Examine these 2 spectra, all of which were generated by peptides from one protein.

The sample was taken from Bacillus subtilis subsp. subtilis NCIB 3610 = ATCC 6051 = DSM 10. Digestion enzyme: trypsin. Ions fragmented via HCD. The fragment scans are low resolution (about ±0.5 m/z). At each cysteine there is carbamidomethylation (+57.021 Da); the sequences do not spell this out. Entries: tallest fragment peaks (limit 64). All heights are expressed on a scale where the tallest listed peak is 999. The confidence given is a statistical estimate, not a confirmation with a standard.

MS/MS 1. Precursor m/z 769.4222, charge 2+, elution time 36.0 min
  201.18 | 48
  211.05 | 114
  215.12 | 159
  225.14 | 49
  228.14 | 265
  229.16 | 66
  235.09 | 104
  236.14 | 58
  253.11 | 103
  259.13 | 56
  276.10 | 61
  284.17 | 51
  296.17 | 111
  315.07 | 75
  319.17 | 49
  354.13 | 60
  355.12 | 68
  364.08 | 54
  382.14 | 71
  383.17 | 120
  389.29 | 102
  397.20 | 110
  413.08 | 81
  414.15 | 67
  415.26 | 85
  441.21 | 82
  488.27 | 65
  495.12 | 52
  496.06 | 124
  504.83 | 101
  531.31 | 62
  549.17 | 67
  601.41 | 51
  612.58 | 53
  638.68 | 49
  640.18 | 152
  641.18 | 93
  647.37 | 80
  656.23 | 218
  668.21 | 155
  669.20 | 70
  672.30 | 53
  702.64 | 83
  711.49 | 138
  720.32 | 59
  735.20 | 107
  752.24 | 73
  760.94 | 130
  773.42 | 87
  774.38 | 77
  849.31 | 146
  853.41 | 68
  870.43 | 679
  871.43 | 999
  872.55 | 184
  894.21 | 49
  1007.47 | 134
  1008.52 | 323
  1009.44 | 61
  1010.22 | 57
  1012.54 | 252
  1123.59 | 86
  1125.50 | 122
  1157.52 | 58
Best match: VQSTDHPTALVLTR (99%)
Peak identities: [(276.10, "y2"), (389.29, "y3"), (488.27, "y4"), (601.41, "y5"), (672.30, "y6"), (773.42, "y7"), (870.43, "y8"), (1007.47, "y9"), (228.14, "b2"), (315.07, "b3"), (531.31, "b5"), (668.21, "b6"), (383.17, "b7++"), (259.13, "y2-NH3"), (853.41, "y8-NH3"), (211.05, "b2-NH3"), (849.31, "b8-NH3"), (640.18, "a6"), (669.20, "b6 M+1")]

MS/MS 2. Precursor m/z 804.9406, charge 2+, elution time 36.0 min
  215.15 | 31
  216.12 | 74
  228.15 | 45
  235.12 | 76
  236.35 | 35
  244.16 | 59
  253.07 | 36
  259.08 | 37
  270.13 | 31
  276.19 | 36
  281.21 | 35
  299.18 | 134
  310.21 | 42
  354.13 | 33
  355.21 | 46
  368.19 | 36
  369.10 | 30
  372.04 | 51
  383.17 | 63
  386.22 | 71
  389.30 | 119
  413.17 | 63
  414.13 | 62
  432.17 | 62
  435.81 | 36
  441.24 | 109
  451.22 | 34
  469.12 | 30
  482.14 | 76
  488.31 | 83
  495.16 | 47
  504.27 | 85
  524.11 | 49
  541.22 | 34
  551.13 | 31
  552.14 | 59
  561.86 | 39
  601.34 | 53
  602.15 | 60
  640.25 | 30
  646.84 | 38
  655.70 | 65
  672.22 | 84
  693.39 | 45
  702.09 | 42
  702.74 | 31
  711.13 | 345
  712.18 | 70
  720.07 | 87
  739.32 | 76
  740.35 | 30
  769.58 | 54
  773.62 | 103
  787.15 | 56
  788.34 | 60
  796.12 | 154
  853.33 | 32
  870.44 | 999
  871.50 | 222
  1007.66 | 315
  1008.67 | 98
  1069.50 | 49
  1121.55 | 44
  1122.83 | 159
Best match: AVQSTDHPTALVLTR (99%)
Peak identities: [(276.19, "y2"), (389.30, "y3"), (488.31, "y4"), (601.34, "y5"), (773.62, "y7"), (870.44, "y8"), (435.81, "y8++"), (1007.66, "y9"), (504.27, "y9++"), (1122.83, "y10"), (720.07, "y13++"), (299.18, "b3"), (386.22, "b4"), (739.32, "b7"), (1121.55, "b11"), (711.13, "y13-H2O++"), (281.21, "b3-H2O"), (368.19, "b4-H2O"), (796.12, "precursor-H2O++"), (740.35, "b7 M+1"), (871.50, "y8 M+1"), (1008.67, "y9 M+1")]

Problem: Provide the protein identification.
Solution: Transketolase (tkt, P45694).

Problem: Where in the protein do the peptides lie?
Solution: AVQSTDHPTALVLTR (506-520), VQSTDHPTALVLTR (507-520).

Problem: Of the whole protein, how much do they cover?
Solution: The coverage comes to 15 of 667 residues, or 2%.